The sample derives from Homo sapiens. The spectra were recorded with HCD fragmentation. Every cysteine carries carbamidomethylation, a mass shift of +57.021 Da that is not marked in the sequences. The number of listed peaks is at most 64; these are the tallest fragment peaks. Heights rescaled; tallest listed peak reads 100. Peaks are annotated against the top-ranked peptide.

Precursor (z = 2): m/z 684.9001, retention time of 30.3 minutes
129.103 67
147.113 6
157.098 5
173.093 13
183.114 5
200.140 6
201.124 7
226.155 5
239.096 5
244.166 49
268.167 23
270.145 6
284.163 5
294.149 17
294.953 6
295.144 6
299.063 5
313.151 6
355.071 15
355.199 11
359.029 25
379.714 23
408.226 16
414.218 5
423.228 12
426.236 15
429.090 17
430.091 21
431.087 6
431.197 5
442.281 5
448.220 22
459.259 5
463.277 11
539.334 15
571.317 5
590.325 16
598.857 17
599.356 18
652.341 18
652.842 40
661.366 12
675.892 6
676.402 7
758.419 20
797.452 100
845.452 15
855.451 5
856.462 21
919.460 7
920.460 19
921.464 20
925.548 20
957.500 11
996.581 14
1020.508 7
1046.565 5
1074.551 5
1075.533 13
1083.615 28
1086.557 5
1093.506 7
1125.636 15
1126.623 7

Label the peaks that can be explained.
[(147.113, "y1 +K"), (244.166, "y2 +P"), (459.259, "y4 +TN"), (925.548, "y8"), (463.277, "y8²⁺"), (996.581, "y9 +A"), (1083.615, "y10 +S"), (598.857, "y11²⁺ +I"), (173.093, "b2 +AT"), (797.452, "b8"), (1125.636, "b11 +ITN"), (129.103, "y1-H2O"), (226.155, "y2-H2O"), (268.167, "b3-H2O"), (355.199, "b4-H2O"), (426.236, "b5-H2O"), (675.892, "parent-H2O²⁺"), (313.151, "int TNP"), (599.356, "y11²⁺ 13C")]

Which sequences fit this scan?
ATISAKPQITNPK
Probability correct: 0.99

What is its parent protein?
WW domain-binding protein 11 (WBP11, Q9Y2W2), residues 560 to 572.

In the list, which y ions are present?
y1, y2, y4, y8, y9, y10 and y11.

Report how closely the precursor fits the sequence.
The theoretical value, m/z 684.8959, yields a relative error of +6.1 ppm.